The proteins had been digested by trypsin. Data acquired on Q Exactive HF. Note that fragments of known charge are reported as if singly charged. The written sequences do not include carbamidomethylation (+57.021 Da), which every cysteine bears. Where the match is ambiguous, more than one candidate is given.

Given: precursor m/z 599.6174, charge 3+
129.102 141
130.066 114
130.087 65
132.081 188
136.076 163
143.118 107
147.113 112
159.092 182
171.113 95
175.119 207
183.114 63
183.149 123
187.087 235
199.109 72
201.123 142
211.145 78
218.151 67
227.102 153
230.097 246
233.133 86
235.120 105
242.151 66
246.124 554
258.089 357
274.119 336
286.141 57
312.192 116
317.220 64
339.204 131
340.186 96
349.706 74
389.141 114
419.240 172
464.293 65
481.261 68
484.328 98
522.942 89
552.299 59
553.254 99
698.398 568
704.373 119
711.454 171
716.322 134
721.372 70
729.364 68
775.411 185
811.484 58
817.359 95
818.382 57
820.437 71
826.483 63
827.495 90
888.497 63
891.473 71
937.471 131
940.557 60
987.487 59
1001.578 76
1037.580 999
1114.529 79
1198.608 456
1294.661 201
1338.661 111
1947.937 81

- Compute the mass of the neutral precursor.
  1795.830 Da, from (m/z − 1.00728) × 3.

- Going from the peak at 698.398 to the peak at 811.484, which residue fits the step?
  They sit 113.086 apart, and that matches leucine or isoleucine (L/I) (residue mass 113.084).

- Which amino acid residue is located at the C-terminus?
  Lysine [K].

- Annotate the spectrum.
  1037.580 y9+
698.398 y6+
246.124 a2+
274.119 b2+
1294.661 y11+
159.092 immonium W
201.123 y2-NH3+
129.102 y1-H2O+
389.141 b3+
147.113 y1+
340.186 int(PEI)
817.359 b14-NH3++
349.706 y6++
721.372 int(PEIPHF)
481.261 int(PHFV)
218.151 y2+
130.087 y1-NH3+
464.293 y4+
317.220 y3+
811.484 y7+

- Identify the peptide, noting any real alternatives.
  SWDNPCPEIPHFVAK
Probability: 99%
Runners-up: nothing close

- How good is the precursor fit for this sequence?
  The theoretical m/z is 599.6190, which gives an error of -2.7 ppm.

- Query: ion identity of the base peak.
  m/z 1037.580 is y9+: the last 9 residues (PEIPHFVAK), charge 1+.